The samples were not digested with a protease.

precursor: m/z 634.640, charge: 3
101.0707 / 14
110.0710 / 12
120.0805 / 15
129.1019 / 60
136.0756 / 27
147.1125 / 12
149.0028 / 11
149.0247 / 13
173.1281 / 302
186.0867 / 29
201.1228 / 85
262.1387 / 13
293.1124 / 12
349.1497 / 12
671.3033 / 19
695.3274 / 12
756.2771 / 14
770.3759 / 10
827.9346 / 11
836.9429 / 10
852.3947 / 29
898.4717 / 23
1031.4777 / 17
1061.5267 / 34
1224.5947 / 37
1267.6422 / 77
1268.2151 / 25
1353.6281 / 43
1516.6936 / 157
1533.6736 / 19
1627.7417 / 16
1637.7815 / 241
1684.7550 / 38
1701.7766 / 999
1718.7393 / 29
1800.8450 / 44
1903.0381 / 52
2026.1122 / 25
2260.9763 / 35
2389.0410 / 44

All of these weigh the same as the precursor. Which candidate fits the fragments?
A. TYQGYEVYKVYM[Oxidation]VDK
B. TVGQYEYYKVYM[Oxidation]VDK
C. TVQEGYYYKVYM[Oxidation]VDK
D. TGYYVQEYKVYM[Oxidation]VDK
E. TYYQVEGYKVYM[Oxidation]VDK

B, TVGQYEYYKVYM[Oxidation]VDK. Ion matches (b and y): 8 for A, 12 for B, 10 for C, 7 for D and 8 for E.

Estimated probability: 99%
Assigned peaks:
y1 +K 147.1125
y2 +D 262.1387
y5 +YM[Oxidation]V 671.3033
y6 +V 770.3759
y7 +K 898.4717
y8 +Y 1061.5267
y9 +Y 1224.5947
y10 +E 1353.6281
y11 +Y 1516.6936
y13 +GQ 1701.7766
y14 +V 1800.8450
b2 +TV 201.1228
y1-H2O 129.1019
y12-NH3 1627.7417
y13-CH4SO 1637.7815
y13-NH3 1684.7550
a2 173.1281
int(GQ) 186.0867
int(YE) 293.1124
int(GQY) 349.1497
Imm-Q 101.0707
Imm-Y 136.0756